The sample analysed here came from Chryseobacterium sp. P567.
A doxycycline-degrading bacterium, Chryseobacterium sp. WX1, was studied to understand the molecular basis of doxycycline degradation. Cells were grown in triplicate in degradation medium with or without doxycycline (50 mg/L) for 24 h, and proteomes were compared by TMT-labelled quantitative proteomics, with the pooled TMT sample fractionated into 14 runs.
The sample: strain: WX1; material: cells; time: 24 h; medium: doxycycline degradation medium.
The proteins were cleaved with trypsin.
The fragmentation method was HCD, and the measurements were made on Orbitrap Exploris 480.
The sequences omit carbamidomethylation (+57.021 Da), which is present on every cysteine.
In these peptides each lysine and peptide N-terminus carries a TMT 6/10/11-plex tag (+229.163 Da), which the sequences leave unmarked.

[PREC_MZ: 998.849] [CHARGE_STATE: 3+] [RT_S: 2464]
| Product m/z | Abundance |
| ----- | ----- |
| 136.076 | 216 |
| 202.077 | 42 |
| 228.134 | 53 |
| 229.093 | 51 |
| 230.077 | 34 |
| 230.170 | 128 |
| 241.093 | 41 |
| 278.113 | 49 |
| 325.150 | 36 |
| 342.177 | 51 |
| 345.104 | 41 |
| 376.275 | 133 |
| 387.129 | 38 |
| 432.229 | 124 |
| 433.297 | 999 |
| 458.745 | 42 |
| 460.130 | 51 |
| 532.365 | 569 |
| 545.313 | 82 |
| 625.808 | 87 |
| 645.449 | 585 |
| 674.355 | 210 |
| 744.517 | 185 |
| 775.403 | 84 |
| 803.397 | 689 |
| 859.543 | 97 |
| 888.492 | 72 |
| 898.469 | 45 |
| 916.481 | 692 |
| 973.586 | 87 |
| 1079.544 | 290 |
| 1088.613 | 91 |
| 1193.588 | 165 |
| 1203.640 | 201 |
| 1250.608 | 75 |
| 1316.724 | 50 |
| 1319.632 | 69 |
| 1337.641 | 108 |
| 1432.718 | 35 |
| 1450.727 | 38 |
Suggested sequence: SDLEEIYNGSLNNLDDNDVLVGK (99%)
Modifications: only the fixed ones
Elemental formula: C123[13C]8H210N30[15N]2O47
Monoisotopic mass: 2993.5235 Da
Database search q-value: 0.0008
Residues the ladder does not order: S1-D2
Ions assigned: y2 at 433.297 | b6 at 916.481 | b5 at 803.397 | y4 at 645.449 | y3 at 532.365 | b7 at 1079.544 | imm. Y at 136.076 | b4 at 674.355 | y9 at 1203.640 | y5 at 744.517 | b8 at 1193.588 | y1 at 376.275 | whole tag at 230.170 | b2 at 432.229 | b10 at 1337.641 | y6 at 859.543 | y8 at 1088.613 | y7 at 973.586 | a5 at 775.403 | b3 at 545.313 | b9 at 1250.608 | a6 at 888.492 | b10-H2O at 1319.632 | int(LN) at 228.134 | int(LNN) at 342.177 | int(NN) at 229.093 | int(DDND) at 460.130 | y10 at 1316.724 | int(YN) at 278.113 | b6-H2O at 898.469 | int(DDN) at 345.104 | b11 at 1450.727 | b11-H2O at 1432.718 | int(DN) at 230.077